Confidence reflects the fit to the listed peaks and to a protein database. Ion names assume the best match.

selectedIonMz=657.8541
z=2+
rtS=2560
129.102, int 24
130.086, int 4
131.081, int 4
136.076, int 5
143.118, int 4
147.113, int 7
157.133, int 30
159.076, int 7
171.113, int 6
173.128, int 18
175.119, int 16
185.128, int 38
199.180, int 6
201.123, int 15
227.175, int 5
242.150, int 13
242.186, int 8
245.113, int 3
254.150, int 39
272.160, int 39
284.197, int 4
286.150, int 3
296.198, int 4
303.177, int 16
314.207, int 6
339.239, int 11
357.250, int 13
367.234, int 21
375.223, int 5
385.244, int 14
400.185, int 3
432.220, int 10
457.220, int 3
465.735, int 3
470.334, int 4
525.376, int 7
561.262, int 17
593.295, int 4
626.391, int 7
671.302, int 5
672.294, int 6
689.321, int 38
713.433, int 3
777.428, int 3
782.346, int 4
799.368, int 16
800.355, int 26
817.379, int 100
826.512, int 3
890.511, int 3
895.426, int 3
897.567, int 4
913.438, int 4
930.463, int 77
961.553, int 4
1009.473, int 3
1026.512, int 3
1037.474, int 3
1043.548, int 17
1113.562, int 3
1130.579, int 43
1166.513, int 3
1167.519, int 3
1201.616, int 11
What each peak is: AS-CO internal (131.081), a2 (157.133), AS internal (159.076), SL-CO internal (173.128), y1 (175.119), b2 (185.128), LI-CO internal (199.180), SL internal (201.123), LI internal (227.175), IQ internal (242.150), b3-H2O (254.150), b3 (272.160), y2-NH3 (286.150), SLI-H2O internal (296.198), y2 (303.177), SLI internal (314.207), a4 (357.250), b4-H2O (367.234), b4 (385.244), y6-H2O²⁺ (400.185), y3 (432.220), y7-NH3²⁺ (457.220), y7²⁺ (465.735), y4 (561.262), b6 (626.391), y5-NH3 (672.294), y5 (689.321), y6-H2O (799.368), y6-NH3 (800.355), y6 (817.379), y7-NH3 (913.438), y7 (930.463), y8-NH3 (1026.512), y8 (1043.548), y9-NH3 (1113.562), y9 (1130.579), y10 (1201.616)
Call: LASLIQQEEQR
Chance of being right: 99%
Modifications: none
Theoretical neutral mass: 1313.6939 Da
Share of listed intensity explained: 83%
Protein match: Glycosidase (Ferpe_1926, H9UEN2)
Taxon: Fervidobacterium pennivorans
Precursor neutral mass: 1313.694 Da
Stretches of unproven order: none

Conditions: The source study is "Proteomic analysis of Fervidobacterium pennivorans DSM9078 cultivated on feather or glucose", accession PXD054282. The origin of the sample is Fervidobacterium pennivorans DSM 9078. Sample details: strain: DSM 9078; genome: CP003260. The enzyme used for digestion was trypsin. Instrument used: Orbitrap Exploris 480.